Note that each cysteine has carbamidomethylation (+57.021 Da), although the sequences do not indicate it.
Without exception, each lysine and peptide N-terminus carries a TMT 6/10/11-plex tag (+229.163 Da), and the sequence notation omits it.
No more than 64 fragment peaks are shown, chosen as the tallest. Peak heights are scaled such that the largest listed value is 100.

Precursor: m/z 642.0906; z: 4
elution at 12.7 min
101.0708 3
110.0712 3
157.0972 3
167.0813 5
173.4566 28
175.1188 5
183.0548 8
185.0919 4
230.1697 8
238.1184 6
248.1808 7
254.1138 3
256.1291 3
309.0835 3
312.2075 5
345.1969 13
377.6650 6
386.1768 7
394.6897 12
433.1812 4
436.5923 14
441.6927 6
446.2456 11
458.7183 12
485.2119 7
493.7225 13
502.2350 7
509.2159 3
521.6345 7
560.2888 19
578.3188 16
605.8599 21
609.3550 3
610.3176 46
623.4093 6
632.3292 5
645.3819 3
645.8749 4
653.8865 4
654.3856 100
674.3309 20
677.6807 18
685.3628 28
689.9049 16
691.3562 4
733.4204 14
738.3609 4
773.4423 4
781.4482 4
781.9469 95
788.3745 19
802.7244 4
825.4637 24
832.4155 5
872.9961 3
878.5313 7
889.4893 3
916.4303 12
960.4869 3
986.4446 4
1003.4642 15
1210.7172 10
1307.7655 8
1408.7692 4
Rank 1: N[Deamidated]TNNNQSPSAPPAKPPSTQR
Certainty: confident
Lower-ranked matches: none in contention
Monoisotopic mass: 2564.3349 Da
Bond coverage: 13 of 19
Protein's organism: Homo sapiens
Neutral mass: 2564.333 Da
Residues whose order the peaks leave open: P12-K14, P15-Q19
Fragment matches:
y10^2: 654.3856
y13^2: 781.9469
y6: 685.3628
y14^2: 825.4637
y9^2: 605.8599
b4: 674.3309
b5: 788.3745
b3: 560.2888
y11^2: 689.9049
b7: 1003.4642
y12^2: 733.4204
y10^3: 436.5923
b1: 345.1969
b6: 916.4303
b2: 446.2456
y9: 1210.7172
cleaved tag: 230.1697
y10: 1307.7655
y13^3: 521.6345
internal PSA-H2O: 238.1184
internal PPAK: 623.4093
y1: 175.1188
internal SP-H2O: 167.0813
internal SP: 185.0919
y10-NH3^2: 645.8749
b7-NH3: 986.4446
internal SP-CO: 157.0972
immonium Q: 101.0708
internal PSA: 256.1291
y15^2: 889.4893
y10-H2O^2: 645.3819

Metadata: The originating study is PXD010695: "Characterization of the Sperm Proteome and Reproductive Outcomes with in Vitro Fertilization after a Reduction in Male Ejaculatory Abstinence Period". The material is from Homo sapiens. Digestion: trypsin. Recorded with HCD fragmentation (instrument: Orbitrap Fusion).